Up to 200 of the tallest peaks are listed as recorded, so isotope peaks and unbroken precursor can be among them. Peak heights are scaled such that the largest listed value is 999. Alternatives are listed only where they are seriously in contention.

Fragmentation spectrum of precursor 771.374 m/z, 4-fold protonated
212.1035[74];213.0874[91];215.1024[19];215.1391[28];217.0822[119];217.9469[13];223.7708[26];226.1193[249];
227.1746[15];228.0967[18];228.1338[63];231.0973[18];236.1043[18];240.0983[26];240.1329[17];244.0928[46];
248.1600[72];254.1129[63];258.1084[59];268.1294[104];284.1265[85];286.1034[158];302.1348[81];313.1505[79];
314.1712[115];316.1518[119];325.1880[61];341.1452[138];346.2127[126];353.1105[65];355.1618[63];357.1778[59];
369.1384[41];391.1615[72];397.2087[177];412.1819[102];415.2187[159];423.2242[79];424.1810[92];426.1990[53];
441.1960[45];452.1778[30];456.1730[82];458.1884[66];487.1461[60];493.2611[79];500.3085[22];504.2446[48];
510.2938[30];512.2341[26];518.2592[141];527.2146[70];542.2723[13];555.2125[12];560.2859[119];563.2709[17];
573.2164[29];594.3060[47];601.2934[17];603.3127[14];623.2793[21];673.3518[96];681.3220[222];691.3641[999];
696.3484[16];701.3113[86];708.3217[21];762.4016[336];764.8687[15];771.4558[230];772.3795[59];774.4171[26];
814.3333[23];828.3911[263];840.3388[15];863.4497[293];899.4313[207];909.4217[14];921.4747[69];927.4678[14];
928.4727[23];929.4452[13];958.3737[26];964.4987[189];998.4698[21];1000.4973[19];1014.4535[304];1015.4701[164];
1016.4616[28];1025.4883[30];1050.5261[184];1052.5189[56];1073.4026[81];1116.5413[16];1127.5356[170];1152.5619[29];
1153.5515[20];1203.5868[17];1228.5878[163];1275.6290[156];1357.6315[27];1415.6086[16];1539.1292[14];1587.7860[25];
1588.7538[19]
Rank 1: (+27.99)-KEGDDKPQVFENIVSESTSTTAPTSSATK
Match probability: 0.80
Lower-ranked matches: K(+27.99)EGDDKPQVFENIVSESTSTTAPTSSATK 0.05
Too few site-determining ions to place the modification firmly.
Measured neutral mass: 3081.467 Da
Fragment assignments for the leading candidate: 248.1600 y2; 493.2611 y5; 594.3060 y6; 691.3641 y7; 762.4016 y8; 863.4497 y9; 964.4987 y10; 1152.5619 y12; 458.1884 b4; 573.2164 b5; 701.3113 b6; 1025.4883 b9; 708.3217 b12^2+; 764.8687 b13^2+; 673.3518 y7-H2O; 423.2242 y9-H2O^2+; 268.1294 b2-H2O; 555.2125 b5-H2O; 504.2446 b9-H2O^2+; 316.1518 internal VSE; 325.1880 internal PQV; 357.1778 internal ENI; 391.1615 internal FEN

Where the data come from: The sample analysed here came from Sordaria macrospora. Sample conditions: material: mycelium, biotin affinity-enriched proteins; medium: Biomalt maize medium. Proteins were digested with trypsin. These spectra were measured on Q Exactive HF. Fragments with a clear isotope pattern were recalculated as singly charged ions.